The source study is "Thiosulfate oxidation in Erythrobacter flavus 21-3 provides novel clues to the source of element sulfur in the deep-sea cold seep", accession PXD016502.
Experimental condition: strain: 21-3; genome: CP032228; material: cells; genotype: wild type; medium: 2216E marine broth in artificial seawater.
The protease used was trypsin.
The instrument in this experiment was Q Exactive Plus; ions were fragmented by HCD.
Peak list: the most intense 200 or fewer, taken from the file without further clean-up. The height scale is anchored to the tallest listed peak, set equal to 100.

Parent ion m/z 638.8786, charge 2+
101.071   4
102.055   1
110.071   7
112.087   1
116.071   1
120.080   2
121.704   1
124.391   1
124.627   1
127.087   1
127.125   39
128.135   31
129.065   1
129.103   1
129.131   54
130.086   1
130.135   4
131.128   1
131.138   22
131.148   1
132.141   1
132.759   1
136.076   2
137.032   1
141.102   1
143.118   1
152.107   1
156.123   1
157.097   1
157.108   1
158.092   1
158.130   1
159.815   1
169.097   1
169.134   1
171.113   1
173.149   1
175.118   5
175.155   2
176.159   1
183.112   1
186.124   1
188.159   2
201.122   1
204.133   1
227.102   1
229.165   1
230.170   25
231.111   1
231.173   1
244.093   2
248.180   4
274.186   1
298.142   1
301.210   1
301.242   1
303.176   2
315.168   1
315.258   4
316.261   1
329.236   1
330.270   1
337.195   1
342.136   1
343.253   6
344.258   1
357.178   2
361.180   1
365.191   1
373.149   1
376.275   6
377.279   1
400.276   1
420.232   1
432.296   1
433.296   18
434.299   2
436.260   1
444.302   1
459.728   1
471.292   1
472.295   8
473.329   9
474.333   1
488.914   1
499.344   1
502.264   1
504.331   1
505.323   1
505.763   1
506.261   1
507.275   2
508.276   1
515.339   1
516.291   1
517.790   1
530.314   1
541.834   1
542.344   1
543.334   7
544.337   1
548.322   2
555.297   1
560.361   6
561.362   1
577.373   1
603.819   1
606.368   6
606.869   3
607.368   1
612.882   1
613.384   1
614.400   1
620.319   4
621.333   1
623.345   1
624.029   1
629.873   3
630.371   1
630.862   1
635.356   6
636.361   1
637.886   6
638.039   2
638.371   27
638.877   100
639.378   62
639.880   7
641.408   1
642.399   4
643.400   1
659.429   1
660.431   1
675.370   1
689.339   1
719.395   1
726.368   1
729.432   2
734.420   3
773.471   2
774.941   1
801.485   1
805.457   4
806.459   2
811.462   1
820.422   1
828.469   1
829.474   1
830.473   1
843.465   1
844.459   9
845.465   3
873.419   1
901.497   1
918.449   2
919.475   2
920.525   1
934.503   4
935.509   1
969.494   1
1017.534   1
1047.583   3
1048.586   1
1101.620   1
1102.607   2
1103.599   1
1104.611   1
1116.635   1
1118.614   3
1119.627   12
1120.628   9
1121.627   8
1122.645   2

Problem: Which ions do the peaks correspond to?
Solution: 376.275: y1 +K(tmt) | 433.296: y2 +G | 548.322: y3 +D | 635.356: y4 +S | 734.420: y5 +V | 805.457: y6 +A | 934.503: y7 +E | 343.253: b1 +(tmt)-L | 472.295: b2 +E | 543.334: b3 +A | 642.399: b4 +V | 729.432: b5 +S | 844.459: b6 +D | 530.314: y3-H2O | 315.258: a1 | 444.302: a2 | 515.339: a3 | 629.873: parent-H2O^2 | 638.877: parent^2 | 102.055: imm E | 230.170: cleaved tag | 127.125: reporter ion | 128.135: reporter ion | 129.131: reporter ion | 130.135: reporter ion | 131.138: reporter ion | 131.148: reporter ion | 132.141: reporter ion+i | 231.173: cleaved tag+i | 316.261: a1+i | 344.258: b1+i | 377.279: y1+i | 434.299: y2+i | 544.337: b3+i | 630.371: parent-H2O^2+i | 636.361: y4+i | 639.378: parent^2+i | 639.880: parent^2+2i | 643.400: b4+i | 806.459: y6+i | 845.465: b6+i | 935.509: y7+i

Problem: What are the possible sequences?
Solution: (tmt)-LEAVSDGK(tmt) (confidence 99%)